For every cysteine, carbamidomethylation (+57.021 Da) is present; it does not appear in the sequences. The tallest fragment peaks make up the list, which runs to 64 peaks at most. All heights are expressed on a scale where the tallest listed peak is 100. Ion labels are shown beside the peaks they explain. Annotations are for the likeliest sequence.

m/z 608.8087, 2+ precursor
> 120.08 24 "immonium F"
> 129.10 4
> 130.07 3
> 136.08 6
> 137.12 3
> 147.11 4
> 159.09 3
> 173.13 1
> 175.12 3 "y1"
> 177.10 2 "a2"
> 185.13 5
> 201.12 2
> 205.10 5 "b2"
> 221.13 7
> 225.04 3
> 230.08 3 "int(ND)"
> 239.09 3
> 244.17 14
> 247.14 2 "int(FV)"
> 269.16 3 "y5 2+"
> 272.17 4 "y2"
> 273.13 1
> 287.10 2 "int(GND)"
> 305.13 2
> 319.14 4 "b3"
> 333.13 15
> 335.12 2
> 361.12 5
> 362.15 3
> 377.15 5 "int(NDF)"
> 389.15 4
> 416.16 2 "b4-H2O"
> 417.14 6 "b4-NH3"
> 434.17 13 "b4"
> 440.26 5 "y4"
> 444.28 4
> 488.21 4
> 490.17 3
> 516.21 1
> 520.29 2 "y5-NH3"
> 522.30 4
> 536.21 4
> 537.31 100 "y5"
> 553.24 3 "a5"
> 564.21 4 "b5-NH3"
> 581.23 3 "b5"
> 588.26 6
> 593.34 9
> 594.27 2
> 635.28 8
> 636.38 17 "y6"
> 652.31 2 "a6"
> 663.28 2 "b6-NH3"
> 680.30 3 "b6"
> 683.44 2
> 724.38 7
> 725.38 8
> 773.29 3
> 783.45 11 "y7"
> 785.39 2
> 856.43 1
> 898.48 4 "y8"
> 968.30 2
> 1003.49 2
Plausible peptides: {"FGNDFVPPAPR": 0.99}
Elemental formula: C57H81N15O15
Theoretical neutral mass: 1215.6037 Da
Precursor mass error: -0.7 ppm
Intensity explained: 59%
Bond coverage: 8 of 10
Organism: Homo sapiens
Order not shown by the fragments: F1-G2, P8-A9

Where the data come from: Organism(s): Homo sapiens. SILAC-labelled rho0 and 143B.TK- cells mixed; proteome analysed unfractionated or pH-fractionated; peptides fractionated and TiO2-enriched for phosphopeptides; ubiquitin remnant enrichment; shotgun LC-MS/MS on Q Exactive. Sample details: material: cells; strain: 143B.TK- and its rho0 derivative (mixed); method: SILAC labelling, Q Exactive; silac mix: rho0 cells versus parental 143B.TK- cells. The data were collected using HCD fragmentation.